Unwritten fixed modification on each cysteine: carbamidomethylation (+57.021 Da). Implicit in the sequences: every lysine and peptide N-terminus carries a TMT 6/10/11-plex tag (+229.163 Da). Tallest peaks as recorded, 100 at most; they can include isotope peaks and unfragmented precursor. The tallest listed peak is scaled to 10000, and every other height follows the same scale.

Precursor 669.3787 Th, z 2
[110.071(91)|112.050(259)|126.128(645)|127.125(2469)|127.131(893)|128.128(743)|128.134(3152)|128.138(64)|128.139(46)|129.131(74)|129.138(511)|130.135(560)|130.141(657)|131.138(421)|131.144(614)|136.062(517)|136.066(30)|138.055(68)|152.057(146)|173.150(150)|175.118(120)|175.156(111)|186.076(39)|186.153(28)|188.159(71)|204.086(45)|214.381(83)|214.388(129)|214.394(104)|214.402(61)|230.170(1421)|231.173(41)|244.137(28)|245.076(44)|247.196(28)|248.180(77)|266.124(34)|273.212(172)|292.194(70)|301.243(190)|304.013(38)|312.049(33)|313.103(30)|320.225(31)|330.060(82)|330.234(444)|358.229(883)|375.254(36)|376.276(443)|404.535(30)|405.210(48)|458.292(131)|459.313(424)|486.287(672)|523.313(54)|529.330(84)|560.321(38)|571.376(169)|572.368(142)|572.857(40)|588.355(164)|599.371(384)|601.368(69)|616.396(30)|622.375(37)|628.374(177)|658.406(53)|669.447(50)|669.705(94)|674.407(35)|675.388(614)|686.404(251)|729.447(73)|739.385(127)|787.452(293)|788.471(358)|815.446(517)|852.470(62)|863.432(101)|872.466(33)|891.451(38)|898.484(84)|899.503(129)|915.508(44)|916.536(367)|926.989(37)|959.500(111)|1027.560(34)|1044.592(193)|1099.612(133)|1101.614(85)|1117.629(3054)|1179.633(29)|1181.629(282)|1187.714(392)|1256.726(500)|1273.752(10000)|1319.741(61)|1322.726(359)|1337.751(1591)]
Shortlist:
#1 QQLSEM[Oxidation]K (0.99)
Modified residues: oxidation on M6
Elemental formula: C51[13C]8H102N12[15N]2O18S
Calculated mass: 1336.7426 Da
Mass error: +0.2 ppm
Explained intensity: 51%
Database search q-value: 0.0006
Protein: Ribosome-binding protein 1 (RRBP1, Q9P2E9)
Peak identities: 126.128 reporter ion, 127.125 reporter ion, 127.131 reporter ion, 128.128 reporter ion, 128.134 reporter ion, 128.138 reporter ion, 128.139 reporter ion, 129.131 reporter ion, 129.138 reporter ion, 130.135 reporter ion, 130.141 reporter ion, 131.138 reporter ion, 131.144 reporter ion, 230.170 intact tag, 231.173 intact tag M+1, 330.234 a1, 358.229 b1, 376.276 y1, 458.292 a2, 459.313 y2-CH4SO, 486.287 b2, 523.313 y2, 571.376 a3, 588.355 y3-CH4SO, 599.371 b3, 658.406 a4, 675.388 y4-CH4SO, 686.404 b4, 739.385 y4, 787.452 a5, 788.471 y5-CH4SO, 815.446 b5, 852.470 y5, 898.484 b6-CH4SO, 916.536 y6-CH4SO, 1337.751 precursor

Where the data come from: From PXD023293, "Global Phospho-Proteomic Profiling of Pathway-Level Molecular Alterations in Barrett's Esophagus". organism=Homo sapiens. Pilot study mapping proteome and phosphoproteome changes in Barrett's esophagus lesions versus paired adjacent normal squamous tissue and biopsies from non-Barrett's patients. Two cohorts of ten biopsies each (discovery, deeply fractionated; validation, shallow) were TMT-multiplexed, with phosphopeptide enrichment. Recorded for this sample: material: esophageal biopsy; multiplexed: Barrett's esophagus, paired adjacent normal and non-Barrett's control biopsies. Digestion enzyme: trypsin. The experiment used Q Exactive HF-X as its mass spectrometer. Note that fragments of known charge are reported as if singly charged.